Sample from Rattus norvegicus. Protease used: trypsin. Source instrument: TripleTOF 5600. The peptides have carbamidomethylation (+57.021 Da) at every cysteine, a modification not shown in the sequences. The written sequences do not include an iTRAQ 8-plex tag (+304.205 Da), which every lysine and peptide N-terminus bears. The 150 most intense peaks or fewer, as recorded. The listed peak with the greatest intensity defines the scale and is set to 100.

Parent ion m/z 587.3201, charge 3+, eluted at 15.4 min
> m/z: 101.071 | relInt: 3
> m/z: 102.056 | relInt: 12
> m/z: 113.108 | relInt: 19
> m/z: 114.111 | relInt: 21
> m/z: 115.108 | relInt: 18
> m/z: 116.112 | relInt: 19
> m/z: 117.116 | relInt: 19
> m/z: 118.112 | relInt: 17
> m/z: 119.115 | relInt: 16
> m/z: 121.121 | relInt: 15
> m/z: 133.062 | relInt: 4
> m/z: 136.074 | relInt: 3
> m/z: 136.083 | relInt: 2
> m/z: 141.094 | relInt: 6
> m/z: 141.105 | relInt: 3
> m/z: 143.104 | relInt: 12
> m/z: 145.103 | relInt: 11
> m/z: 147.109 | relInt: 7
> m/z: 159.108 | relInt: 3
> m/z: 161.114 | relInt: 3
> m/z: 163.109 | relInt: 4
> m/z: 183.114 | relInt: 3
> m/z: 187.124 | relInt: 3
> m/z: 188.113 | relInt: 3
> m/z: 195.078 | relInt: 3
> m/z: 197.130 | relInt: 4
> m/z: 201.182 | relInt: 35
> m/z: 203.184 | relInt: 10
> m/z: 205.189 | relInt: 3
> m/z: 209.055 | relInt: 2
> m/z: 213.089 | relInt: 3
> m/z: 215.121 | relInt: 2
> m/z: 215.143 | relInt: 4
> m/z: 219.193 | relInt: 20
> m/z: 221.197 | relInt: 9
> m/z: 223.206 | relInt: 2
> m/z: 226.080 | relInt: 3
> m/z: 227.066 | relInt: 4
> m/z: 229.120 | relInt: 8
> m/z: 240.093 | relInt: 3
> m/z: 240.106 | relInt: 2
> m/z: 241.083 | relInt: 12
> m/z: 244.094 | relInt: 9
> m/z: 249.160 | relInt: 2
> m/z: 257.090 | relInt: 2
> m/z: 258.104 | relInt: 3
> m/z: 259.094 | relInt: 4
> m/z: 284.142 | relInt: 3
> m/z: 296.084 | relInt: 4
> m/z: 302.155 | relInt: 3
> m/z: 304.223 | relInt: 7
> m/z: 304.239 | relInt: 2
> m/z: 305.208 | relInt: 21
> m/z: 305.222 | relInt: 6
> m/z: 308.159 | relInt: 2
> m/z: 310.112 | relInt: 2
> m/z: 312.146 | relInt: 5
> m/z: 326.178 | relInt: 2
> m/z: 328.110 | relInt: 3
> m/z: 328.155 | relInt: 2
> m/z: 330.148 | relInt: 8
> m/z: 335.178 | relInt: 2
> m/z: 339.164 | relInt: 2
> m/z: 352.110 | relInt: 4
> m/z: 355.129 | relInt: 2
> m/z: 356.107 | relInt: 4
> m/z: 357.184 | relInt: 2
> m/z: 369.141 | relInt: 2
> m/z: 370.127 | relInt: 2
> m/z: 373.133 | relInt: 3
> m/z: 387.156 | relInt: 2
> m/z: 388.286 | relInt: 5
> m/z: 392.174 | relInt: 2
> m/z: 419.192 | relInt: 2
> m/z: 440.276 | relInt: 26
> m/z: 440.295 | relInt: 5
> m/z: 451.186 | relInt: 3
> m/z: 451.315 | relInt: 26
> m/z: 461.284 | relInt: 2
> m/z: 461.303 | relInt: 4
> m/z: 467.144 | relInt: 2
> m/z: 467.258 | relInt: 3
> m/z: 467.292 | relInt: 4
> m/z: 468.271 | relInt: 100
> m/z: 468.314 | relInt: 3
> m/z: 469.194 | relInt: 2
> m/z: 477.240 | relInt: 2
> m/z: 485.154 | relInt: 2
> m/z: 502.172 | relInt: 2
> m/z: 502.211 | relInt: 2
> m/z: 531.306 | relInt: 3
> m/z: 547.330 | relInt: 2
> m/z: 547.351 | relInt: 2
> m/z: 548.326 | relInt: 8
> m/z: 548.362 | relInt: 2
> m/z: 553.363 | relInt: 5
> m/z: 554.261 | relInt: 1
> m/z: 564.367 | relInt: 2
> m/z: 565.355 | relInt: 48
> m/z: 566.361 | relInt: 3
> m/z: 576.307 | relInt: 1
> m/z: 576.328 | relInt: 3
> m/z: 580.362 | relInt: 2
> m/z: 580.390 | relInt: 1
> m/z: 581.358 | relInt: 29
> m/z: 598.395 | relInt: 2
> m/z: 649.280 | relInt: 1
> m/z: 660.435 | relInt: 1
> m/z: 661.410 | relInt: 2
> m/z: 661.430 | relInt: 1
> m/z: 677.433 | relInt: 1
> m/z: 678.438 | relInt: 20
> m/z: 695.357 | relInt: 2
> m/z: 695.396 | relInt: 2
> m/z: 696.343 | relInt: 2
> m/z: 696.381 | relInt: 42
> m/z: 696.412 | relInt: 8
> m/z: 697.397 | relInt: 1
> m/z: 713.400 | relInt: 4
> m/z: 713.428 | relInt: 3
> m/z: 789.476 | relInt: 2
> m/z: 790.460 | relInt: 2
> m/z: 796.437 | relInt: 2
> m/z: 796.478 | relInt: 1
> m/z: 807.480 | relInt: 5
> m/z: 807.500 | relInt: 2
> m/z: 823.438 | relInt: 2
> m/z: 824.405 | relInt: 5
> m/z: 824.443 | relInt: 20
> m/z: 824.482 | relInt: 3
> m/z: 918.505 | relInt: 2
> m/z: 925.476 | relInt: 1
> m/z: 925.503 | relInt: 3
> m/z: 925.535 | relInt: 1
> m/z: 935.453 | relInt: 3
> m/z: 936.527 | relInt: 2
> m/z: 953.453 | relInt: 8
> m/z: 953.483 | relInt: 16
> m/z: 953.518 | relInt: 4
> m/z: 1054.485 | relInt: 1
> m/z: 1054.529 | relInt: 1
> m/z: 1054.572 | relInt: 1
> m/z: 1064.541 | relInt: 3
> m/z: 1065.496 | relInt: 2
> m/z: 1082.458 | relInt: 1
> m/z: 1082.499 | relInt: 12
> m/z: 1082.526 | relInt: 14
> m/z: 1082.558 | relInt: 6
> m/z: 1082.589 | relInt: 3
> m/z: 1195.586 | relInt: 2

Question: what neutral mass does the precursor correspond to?
1758.938 Da, obtained as 3 × (m/z − 1.00728).

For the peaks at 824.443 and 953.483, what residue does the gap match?
A residue mass of 129.043, that of glutamate (E), matches the observed gap of 129.040.

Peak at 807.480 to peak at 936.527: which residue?
Between the peaks lies a gap of 129.047, matching glutamate (E), for which the residue mass is 129.043.

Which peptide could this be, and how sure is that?
YIDQEELNK
Conf.: confident, 99%
Other contenders: none

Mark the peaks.
468.271  b1
565.355  y2
696.381  b3
581.358  b2
440.276  a1
451.315  y1
305.208  tag ion
114.111  reporter
824.443  b4
678.438  y3
113.108  reporter
116.112  reporter
117.116  reporter
115.108  reporter
118.112  reporter
119.115  reporter
953.483  b5
121.121  reporter
1082.526  b6
102.056  Imm-E
548.326  y2-NH3
807.480  y4
553.363  a2
373.133  int DQE
136.074  Imm-Y
258.104  int QE
101.071  Imm-Q
566.361  y2 iso1
790.460  y4-NH3
789.476  y4-H2O
936.527  y5
918.505  y5-H2O
661.410  y3-NH3
1065.496  b6-NH3
502.172  int DQEE
1054.529  a6

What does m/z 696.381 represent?
That's b3 at m/z 696.381, in other words the first 3 residues (YID), charge 1+.

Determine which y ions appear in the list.
y1, y2, y3, y4 and y5.

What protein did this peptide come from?
Heat shock protein HSP 90-alpha (Hsp90aa1, P82995), residues 285 to 293; the same sequence is also encoded elsewhere (other genes: 6).